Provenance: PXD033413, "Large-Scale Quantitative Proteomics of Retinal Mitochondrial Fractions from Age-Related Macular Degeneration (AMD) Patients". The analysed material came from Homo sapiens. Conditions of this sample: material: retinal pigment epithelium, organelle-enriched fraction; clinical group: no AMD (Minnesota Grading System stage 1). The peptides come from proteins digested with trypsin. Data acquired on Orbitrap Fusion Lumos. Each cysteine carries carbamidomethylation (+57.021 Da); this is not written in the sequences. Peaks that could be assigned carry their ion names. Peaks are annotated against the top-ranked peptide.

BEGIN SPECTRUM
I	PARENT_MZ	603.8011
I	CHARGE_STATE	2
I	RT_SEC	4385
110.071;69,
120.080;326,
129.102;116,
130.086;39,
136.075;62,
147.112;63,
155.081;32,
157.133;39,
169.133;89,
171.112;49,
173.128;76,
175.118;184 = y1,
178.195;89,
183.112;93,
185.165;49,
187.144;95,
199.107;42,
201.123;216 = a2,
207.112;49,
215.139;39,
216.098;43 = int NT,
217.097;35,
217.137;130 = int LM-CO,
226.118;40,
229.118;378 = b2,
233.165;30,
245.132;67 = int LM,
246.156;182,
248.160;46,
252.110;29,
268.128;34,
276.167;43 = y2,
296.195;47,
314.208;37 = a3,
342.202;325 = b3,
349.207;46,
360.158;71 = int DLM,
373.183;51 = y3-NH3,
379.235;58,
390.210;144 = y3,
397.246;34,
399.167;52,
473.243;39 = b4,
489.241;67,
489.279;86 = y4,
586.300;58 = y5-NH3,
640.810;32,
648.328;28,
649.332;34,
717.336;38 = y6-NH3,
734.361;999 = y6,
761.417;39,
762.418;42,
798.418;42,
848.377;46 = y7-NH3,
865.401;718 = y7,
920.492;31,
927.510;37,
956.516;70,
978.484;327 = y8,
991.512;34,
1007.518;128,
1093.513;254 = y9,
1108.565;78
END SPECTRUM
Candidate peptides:
* LDLMMNVNTR | high
Mods: none
Molecular formula: C49H87N15O16S2
Precursor mass error: -1.7 ppm
Explained intensity: 61%
Protein match: Hydroxysteroid dehydrogenase-like protein 2 (HSDL2, Q6YN16)
Location: 118-127
Protein's organism: Homo sapiens
Residues the ladder does not order: M5-N6